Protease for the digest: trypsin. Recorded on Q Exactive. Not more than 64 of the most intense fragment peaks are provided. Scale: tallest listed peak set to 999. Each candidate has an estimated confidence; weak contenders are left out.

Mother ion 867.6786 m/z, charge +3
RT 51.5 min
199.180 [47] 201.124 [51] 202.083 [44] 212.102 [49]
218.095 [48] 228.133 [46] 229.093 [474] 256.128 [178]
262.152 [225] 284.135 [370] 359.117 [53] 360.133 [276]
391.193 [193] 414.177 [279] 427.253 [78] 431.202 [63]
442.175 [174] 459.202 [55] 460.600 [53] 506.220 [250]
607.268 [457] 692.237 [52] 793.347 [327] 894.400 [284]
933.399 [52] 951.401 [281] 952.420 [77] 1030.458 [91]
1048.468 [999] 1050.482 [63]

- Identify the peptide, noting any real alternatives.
  GGNMVDQDWM[+15.9949]DSSNPGTWTDESR
Confidence: highly likely, 95%

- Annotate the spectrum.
  202.083 (internal SN); 212.102 (internal NP); 229.093 (b3); 256.128 (internal PGT); 262.152 (y2); 359.117 (internal DQD); 360.133 (b4); 391.193 (y3); 442.175 (b5-NH3); 459.202 (b5); 506.220 (y4); 607.268 (y5); 793.347 (y6); 894.400 (y7); 933.399 (y8-H2O); 1030.458 (y9-H2O); 1048.468 (y9)

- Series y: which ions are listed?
  y2, y3, y4, y5, y6, y7 and y9.